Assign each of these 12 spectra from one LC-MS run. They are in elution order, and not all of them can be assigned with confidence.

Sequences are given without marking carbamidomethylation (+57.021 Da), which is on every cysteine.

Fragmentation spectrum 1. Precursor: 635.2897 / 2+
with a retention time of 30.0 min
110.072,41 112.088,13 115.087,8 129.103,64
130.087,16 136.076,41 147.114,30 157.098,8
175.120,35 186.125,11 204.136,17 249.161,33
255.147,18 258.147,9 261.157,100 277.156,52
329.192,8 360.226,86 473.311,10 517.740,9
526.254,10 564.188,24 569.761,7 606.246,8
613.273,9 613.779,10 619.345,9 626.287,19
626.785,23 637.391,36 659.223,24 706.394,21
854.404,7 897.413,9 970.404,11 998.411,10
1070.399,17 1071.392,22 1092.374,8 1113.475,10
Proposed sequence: MSHADTYVAPR + a sodium ion in place of a proton (+21.982 Da) (site open) (strong, 90%)
From protein: Ubiquinone biosynthesis monooxygenase COQ6, mitochondrial (COQ6, Q5AHZ4); Precursor neutral mass: 1268.565 Da
What each peak is: {"H immonium": 110.072, "R-NH3 immonium": 112.088, "Y immonium": 136.076, "y1": 175.120, "y2-NH3": 255.147, "y9-NH3++": 517.740, "y9++": 526.254, "b5": 564.188, "precursor-H2O++": 626.287, "precursor-H2O++ M+1": 626.785, "y6": 706.394, "y8-NH3": 897.413, "b9": 998.411}

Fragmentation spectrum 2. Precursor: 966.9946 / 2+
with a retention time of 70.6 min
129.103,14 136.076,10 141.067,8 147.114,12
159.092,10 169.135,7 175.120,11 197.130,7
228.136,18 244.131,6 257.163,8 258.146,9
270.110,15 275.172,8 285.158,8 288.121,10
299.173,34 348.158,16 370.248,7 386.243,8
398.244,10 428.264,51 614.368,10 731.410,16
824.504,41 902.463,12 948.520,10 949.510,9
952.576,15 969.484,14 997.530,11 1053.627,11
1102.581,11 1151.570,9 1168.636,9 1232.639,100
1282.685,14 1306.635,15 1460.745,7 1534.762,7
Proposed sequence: INAVIDPEKNFTAEDQK via the M+1 peak (strong, 90%)
PTMs: none; Calculated mass: 1930.9636 Da; Matched intensity: 23%; From protein: Uncharacterized protein (CAALFM_CR08520CA, A0A1D8PTR1); Precursor neutral mass: 1931.975 Da (M+1 peak); Stretches of unproven order: I1-N2, I5-D6, P7-D15
What each peak is: {"y1-H2O": 129.103, "y1": 147.114, "b2": 228.136, "y2-H2O": 257.163, "y2-NH3": 258.146, "y2": 275.172, "b3": 299.173, "a4": 370.248, "b4": 398.244, "y11": 1306.635, "y13": 1534.762}

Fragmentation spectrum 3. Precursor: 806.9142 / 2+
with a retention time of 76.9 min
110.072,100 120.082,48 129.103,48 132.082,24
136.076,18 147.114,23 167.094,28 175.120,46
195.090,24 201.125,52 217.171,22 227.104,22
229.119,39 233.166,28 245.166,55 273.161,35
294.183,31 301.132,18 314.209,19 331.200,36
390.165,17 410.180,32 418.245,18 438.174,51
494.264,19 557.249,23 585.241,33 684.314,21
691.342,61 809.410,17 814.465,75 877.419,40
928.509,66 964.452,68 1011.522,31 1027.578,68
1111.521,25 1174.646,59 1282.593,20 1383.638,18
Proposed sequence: NEGHFVNPGQIIMR via the M+1 peak (strong, 90%)
PTMs: none; Calculated mass: 1610.7987 Da; Matched intensity: 42%; From protein: Large ribosomal subunit protein bL27m (MRP7, A0A1D8PRG0); Precursor neutral mass: 1611.814 Da (M+1 peak); Stretches of unproven order: N1-H4, P8-M13
What each peak is: {"H immonium": 110.072, "F immonium": 120.082, "y1": 175.120, "a4": 410.180, "b4": 438.174, "a5": 557.249, "b5": 585.241, "b6": 684.314, "y7": 814.465, "y8": 928.509, "y9": 1027.578, "y10": 1174.646}

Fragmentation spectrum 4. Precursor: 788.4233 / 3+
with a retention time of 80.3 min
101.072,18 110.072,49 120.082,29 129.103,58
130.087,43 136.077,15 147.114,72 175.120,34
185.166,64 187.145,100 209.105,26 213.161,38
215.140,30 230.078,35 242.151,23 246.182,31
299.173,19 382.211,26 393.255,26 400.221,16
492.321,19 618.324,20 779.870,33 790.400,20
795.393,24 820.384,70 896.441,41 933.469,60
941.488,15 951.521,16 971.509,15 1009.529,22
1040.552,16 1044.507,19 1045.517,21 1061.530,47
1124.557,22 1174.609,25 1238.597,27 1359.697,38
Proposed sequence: LVAHNYKDVLEQTDKDVFVK via the M+2 peak (moderate, 70%); or LVAHNYKDVLEQ[Deamidated]TDKDVFVK via the M+1 peak (very weak, 15%)
The extra dalton could be deamidation or an isotope peak.
From protein: protein disulfide-isomerase (PDI1, A0A1D8PR99); Precursor neutral mass: 2362.248 Da (M+2 peak)
What each peak is (first sequence): {"Q immonium": 101.072, "H immonium": 110.072, "F immonium": 120.082, "y1-H2O": 129.103, "y1-NH3": 130.087, "Y immonium": 136.077, "y1": 147.114, "a2": 185.166, "b2": 213.161, "y2": 246.182, "y3": 393.255, "y4": 492.321, "b8": 941.488, "y8": 951.521, "b9": 1040.552}

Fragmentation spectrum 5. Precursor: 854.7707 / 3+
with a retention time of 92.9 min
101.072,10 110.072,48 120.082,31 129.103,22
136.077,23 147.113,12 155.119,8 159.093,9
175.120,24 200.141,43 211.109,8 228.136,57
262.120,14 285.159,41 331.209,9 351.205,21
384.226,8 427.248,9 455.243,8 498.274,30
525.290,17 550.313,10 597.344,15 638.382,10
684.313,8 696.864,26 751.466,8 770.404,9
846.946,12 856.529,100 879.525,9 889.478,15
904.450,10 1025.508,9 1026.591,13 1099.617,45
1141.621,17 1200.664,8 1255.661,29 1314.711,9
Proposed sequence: NLGVQLESGEGYNTPLTEENKLR via the M+1 peak (strong, 90%)
PTMs: none; Calculated mass: 2560.2769 Da; Matched intensity: 39%; From protein: Glucose-signaling factor 2 (CAALFM_C100210CA, A0A1D8PC56); Precursor neutral mass: 2561.290 Da (M+1 peak); Stretches of unproven order: N1-L2, L6-E7, S8-Y12, P15-L16, T17-L22
What each peak is: {"Q immonium": 101.072, "Y immonium": 136.077, "y1": 175.120, "a2": 200.141, "b2-NH3": 211.109, "b2": 228.136, "b3": 285.159, "b4": 384.226, "y9++": 550.313, "y7": 889.478, "y16++": 904.450, "y18++": 1025.508, "y9": 1099.617, "y10": 1200.664, "y11": 1314.711}

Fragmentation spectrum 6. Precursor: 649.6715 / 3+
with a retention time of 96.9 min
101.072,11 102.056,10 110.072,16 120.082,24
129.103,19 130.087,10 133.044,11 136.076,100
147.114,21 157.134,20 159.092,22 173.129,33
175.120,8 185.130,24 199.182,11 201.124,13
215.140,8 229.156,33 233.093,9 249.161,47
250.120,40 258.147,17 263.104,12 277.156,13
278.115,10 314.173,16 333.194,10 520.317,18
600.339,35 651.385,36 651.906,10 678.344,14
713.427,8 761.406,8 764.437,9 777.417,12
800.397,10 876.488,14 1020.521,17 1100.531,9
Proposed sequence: NYLLTHDISQASDLVEK via the M+1 peak (weak, 60%); or another sequence or form (weak, 40%)
Precursor neutral mass: 1945.993 Da (M+1 peak)
What each peak is: {"Q immonium": 101.072, "E immonium": 102.056, "H immonium": 110.072, "y1-H2O": 129.103, "y1-NH3": 130.087, "Y immonium": 136.076, "y1": 147.114, "a2": 250.120, "y2-H2O": 258.147, "b2": 278.115, "y7": 761.406}

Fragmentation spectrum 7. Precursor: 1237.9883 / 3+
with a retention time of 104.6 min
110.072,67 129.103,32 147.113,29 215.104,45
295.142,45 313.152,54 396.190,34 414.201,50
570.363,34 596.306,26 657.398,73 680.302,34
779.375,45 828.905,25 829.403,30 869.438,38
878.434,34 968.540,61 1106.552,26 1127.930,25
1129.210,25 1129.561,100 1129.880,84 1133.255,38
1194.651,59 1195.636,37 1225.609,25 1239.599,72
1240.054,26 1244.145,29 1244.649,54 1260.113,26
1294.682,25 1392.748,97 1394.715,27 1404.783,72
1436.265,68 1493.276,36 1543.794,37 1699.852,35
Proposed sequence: VDVPSQTLSPVTPTHDGFGGSVKPLPEPVDSPNVIK via the M+1 peak (strong, 90%)
PTMs: none; Calculated mass: 3709.9203 Da; Matched intensity: 55%; From protein: MHD domain-containing protein (CAALFM_C400420CA, A0A1D8PL12); Precursor neutral mass: 3710.943 Da (M+1 peak); Stretches of unproven order: V1-D2, V3-L8, P10-V11, T14-K23, P24-L25, P26-E27, P28-D30, P32-I35
What each peak is: {"H immonium": 110.072, "y1-H2O": 129.103, "y1": 147.113, "b2": 215.104, "PSQ-H2O internal": 295.142, "PSQ internal": 313.152, "PSQT internal": 414.201, "y5": 570.363, "y6": 657.398, "b16-H2O++": 828.905, "b16-NH3++": 829.403, "y9": 968.540, "y11": 1194.651, "y23++": 1195.636, "y24++": 1244.145, "y24++ M+1": 1244.649, "y25++": 1294.682, "y27++": 1392.748, "y13": 1404.783, "y28++": 1436.265}

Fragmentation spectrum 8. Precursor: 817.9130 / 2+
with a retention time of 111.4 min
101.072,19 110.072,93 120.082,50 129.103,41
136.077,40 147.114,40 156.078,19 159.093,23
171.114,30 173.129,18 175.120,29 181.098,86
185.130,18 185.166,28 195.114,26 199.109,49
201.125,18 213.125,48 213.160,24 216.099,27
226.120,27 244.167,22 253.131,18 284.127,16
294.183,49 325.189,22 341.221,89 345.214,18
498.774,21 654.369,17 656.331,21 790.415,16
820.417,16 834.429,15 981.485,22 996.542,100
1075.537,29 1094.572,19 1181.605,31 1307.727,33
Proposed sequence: SDLHSLFTVAQEMR via the M+1 peak (strong, 85%); or another sequence or form (very weak, 15%)
PTMs: none; Calculated mass: 1632.7930 Da; Matched intensity: 20%; From protein: Pyrimidine-specific carbamoyl phosphate synthase-aspartate carbamoyl transferase (URA2, A0A1D8PTD1); Precursor neutral mass: 1633.811 Da (M+1 peak); Stretches of unproven order: S1-H4, F7-M13
What each peak is: {"Q immonium": 101.072, "H immonium": 110.072, "F immonium": 120.082, "y1": 175.120, "y8": 981.485, "y9": 1094.572, "y10": 1181.605}

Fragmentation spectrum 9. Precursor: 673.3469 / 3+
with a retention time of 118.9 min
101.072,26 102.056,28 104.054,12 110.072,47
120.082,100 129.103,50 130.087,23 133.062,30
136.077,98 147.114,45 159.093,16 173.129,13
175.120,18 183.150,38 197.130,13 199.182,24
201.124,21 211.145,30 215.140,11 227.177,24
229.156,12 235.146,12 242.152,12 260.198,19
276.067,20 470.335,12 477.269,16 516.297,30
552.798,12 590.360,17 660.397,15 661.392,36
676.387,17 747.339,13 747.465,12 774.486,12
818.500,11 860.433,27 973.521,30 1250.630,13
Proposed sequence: LIRNSGNQM[Oxidation]RSDDPSALK (very weak, 30%); or IPLTDYVFNTEAHPFPR via the M+1 peak (very weak, 15%); or another sequence or form (weak, 55%)
The fragments do not clearly separate these candidates.
Precursor neutral mass: 2017.019 Da
What each peak is (first sequence): {"Q immonium": 101.072, "M immonium": 104.054, "y1-H2O": 129.103, "y1-NH3": 130.087, "y1": 147.114, "a2": 199.182, "y4-NH3++": 201.124, "b2": 227.177, "y2": 260.198}

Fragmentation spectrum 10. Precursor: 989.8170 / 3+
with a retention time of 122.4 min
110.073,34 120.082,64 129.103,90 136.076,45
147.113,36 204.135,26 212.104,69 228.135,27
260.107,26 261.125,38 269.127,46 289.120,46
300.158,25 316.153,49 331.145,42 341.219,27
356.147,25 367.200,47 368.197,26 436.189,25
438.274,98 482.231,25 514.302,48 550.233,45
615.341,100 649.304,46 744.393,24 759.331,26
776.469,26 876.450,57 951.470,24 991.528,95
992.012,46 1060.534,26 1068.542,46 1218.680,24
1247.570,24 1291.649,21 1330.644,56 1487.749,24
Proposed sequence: NPGVNFDTPIFQGHGTVDPVINYDYGK via the M+3 peak (strong, 85%); or another sequence or form (very weak, 15%)
PTMs: none; Calculated mass: 2963.4090 Da; Matched intensity: 42%; From protein: Acyl-protein thioesterase 1 (CAALFM_C502400WA, Q5AGD1); Precursor neutral mass: 2966.429 Da (M+3 peak); Stretches of unproven order: N1-P2, F6-T8, P9-Q12, G13-D18, P19-I21, N22-D24
What each peak is: {"H immonium": 110.073, "F immonium": 120.082, "y1-H2O": 129.103, "Y immonium": 136.076, "y1": 147.113, "y2": 204.135, "b2": 212.104, "b3": 269.127, "TVD internal": 316.153, "y3": 367.200, "b4": 368.197, "b5": 482.231, "y6": 759.331, "y19++": 1060.534, "y9": 1068.542, "b12": 1330.644}

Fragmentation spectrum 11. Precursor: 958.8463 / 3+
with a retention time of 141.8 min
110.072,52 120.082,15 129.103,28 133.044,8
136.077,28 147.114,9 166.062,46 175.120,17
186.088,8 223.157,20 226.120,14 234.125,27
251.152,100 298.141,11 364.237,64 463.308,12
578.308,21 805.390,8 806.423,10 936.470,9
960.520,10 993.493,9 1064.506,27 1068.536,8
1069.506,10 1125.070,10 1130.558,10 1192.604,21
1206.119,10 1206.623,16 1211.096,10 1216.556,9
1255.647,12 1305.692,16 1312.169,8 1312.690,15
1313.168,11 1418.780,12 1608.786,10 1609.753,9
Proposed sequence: IHLVYANVTESDILLKEELDNFAAR via the M+1 peak (strong, 85%); or IHLVYAN[Deamidated]VTESDILLKEELDNFAAR (very weak, 5%)
The extra dalton could be deamidation or an isotope peak.
PTMs: none; Calculated mass: 2872.4971 Da; Matched intensity: 61%; From protein: NADH-cytochrome b5 reductase 1 (CBR1, Q59P03); Precursor neutral mass: 2873.517 Da (M+1 peak); Stretches of unproven order: I1-H2, Y5-I13, L19-D20, N21-A24
What each peak is (first sequence): {"H immonium": 110.072, "F immonium": 120.082, "Y immonium": 136.077, "y1": 175.120, "AN internal": 186.088, "a2": 223.157, "b2": 251.152, "b3": 364.237, "b4": 463.308, "y5": 578.308, "y7": 806.423, "y9": 1064.506, "y10": 1192.604, "y21++": 1206.119, "y21++ M+1": 1206.623, "y22++": 1255.647, "y11": 1305.692, "y12": 1418.780}

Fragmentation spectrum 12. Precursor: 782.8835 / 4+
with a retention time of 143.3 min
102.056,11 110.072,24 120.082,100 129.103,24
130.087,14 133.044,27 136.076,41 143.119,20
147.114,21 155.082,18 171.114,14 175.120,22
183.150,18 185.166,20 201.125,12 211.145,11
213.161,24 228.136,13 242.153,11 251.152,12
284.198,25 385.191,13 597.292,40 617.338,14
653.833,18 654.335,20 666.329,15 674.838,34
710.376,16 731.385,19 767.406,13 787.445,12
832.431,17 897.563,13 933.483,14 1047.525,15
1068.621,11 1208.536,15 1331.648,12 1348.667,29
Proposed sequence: IHYVHSNVQDILNCLLGCNDADASSALK via the M+1 peak (strong, 90%)
PTMs: only the fixed ones; Calculated mass: 3126.4863 Da; Matched intensity: 43%; From protein: Uncharacterized protein (CAALFM_C700350CA, A0A1D8PQJ8); Precursor neutral mass: 3127.505 Da (M+1 peak); Stretches of unproven order: I1-H2, Y3-D10, C14-L16, G17-L27
What each peak is: {"H immonium": 110.072, "y1-H2O": 129.103, "y1-NH3": 130.087, "C(cam) immonium": 133.044, "Y immonium": 136.076, "y1": 147.114, "y4-NH3++": 201.125, "b2": 251.152, "LLG internal": 284.198, "b10++": 597.292, "b11++": 653.833, "b11++ M+1": 654.335, "b12++": 710.376, "b13++": 767.406, "y12": 1208.536, "y25-H2O++": 1348.667}

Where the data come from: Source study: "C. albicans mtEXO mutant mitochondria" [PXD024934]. Species: Candida albicans. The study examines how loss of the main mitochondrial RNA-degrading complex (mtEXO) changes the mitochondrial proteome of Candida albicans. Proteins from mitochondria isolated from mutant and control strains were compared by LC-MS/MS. Experimental condition: material: isolated mitochondria; extract: FASP trypsin digest. The peptides result from digestion with trypsin. Peptides were fragmented with HCD and the spectra were recorded on LTQ Orbitrap Elite.